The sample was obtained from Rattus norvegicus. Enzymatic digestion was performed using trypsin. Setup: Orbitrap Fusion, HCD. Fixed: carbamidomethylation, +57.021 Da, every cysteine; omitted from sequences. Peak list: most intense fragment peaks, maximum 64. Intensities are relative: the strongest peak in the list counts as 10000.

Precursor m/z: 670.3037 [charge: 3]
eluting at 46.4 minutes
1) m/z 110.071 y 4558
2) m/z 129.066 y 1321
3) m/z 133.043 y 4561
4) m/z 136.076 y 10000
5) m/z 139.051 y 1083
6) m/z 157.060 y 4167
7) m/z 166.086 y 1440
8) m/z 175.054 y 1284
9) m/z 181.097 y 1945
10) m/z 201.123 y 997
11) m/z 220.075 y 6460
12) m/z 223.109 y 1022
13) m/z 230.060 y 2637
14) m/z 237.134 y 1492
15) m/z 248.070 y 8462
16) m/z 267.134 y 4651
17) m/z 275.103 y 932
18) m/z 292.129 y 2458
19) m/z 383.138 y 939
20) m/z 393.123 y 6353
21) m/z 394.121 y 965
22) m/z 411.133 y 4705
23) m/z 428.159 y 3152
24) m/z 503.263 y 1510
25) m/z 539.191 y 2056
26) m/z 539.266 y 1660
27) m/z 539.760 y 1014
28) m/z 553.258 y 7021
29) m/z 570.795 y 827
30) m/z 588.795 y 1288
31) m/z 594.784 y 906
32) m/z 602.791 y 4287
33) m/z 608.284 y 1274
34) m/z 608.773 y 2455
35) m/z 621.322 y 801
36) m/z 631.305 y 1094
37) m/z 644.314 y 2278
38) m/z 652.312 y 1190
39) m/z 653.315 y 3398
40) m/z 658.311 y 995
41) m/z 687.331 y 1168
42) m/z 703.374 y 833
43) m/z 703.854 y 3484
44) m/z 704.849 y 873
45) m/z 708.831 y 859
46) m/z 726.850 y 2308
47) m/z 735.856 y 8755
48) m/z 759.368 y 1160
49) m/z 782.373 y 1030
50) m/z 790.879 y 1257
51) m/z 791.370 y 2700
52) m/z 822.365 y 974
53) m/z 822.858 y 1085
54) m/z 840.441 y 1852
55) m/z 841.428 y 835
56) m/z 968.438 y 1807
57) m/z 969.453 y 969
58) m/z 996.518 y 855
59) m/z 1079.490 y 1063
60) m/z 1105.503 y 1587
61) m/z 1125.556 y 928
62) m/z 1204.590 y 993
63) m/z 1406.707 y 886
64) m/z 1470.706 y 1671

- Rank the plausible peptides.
  CSYQPTM(+15.99)EGVHTVHVTF
Confidence: 0.90
Alternative assignments: CSYQP(+15.99)TMEGVHTVHVTF (prob. 0.05)

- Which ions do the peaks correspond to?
  166.086 is y1, 267.134 is y2, 503.263 is y4, 703.374 is y6, 840.441 is y7, 996.518 is y9, 1125.556 is y10, 687.331 is y12(2+), 1470.706 is y13, 735.856 is y13(2+), 248.070 is b2, 411.133 is b3, 539.191 is b4, 1406.707 is y13-CH4SO, 703.854 is y13-CH4SO(2+), 726.850 is y13-H2O(2+), 790.879 is y14-H2O(2+), 791.370 is y14-NH3(2+), 230.060 is b2-H2O, 393.123 is b3-H2O, 133.043 is a1, 220.075 is a2, 383.138 is a3, 201.123 is int. TV, 237.134 is int. VH, 292.129 is int. YQ, 110.071 is immonium H, 136.076 is immonium Y

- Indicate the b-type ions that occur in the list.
  b2, b3 and b4.

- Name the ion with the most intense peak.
  m/z 136.076: immonium Y, the immonium ion of tyrosine.